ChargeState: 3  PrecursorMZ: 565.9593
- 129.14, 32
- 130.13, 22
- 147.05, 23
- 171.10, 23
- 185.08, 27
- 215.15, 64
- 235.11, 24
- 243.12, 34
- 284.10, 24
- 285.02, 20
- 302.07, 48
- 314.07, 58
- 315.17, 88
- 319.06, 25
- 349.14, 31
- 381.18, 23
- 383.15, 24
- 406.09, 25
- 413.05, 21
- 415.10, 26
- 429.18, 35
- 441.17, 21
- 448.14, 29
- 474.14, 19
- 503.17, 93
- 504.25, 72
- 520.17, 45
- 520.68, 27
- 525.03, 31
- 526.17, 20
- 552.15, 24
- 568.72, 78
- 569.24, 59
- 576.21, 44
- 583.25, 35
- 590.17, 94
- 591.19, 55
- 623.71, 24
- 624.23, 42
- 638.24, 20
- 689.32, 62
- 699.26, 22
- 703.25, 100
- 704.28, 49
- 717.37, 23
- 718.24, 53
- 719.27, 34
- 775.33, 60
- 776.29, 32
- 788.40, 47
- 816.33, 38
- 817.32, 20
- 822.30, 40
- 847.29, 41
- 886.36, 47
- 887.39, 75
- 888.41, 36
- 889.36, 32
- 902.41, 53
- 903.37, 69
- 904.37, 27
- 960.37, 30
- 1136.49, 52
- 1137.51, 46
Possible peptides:
* NGM[+15.9949]LQPHNVIFNPAK 99%
Modified residues: oxidation on M3 | Elemental formula: C75H118N22O21S | Calculated mass: 1694.8563 Da | Error: -0.1 ppm | Cleavages seen: 10 of 14 | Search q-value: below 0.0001 | Organism: Trichodesmium erythraeum | Order not shown by the fragments: N1-M3, L4-Q5, P13-A14
Annotated peaks:
- 129.14, 32 ?
- 130.13, 22 ?
- 147.05, 23 y1
- 171.10, 23 ?
- 185.08, 27 ?
- 215.15, 64 y4++
- 235.11, 24 ?
- 243.12, 34 ?
- 284.10, 24 ?
- 285.02, 20 ?
- 302.07, 48 ?
- 314.07, 58 ?
- 315.17, 88 y3
- 319.06, 25 b3
- 349.14, 31 ?
- 381.18, 23 ?
- 383.15, 24 ?
- 406.09, 25 ?
- 413.05, 21 ?
- 415.10, 26 b4-NH3
- 429.18, 35 y4
- 441.17, 21 ?
- 448.14, 29 ?
- 474.14, 19 ?
- 503.17, 93 ?
- 504.25, 72 ?
- 520.17, 45 y9++
- 520.68, 27 ?
- 525.03, 31 ?
- 526.17, 20 ?
- 552.15, 24 b10-NH3++ or b10-H2O++
- 568.72, 78 y10++
- 569.24, 59 ?
- 576.21, 44 y5
- 583.25, 35 ?
- 590.17, 94 ?
- 591.19, 55 ?
- 623.71, 24 ?
- 624.23, 42 ?
- 638.24, 20 ?
- 689.32, 62 y6
- 699.26, 22 ?
- 703.25, 100 ?
- 704.28, 49 ?
- 717.37, 23 ?
- 718.24, 53 ?
- 719.27, 34 ?
- 775.33, 60 b14++
- 776.29, 32 ?
- 788.40, 47 y7
- 816.33, 38 ?
- 817.32, 20 ?
- 822.30, 40 ?
- 847.29, 41 ?
- 886.36, 47 ?
- 887.39, 75 ?
- 888.41, 36 ?
- 889.36, 32 ?
- 902.41, 53 y8
- 903.37, 69 ?
- 904.37, 27 ?
- 960.37, 30 ?
- 1136.49, 52 y10
- 1137.51, 46 y10 isotope

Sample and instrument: Organism: Trichodesmium erythraeum IMS101. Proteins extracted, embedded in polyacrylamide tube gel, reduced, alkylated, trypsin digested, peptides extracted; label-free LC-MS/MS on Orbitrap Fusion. Proteins were digested with trypsin. Acquired on Orbitrap Fusion. Expect fragment mass errors of up to 0.5 m/z.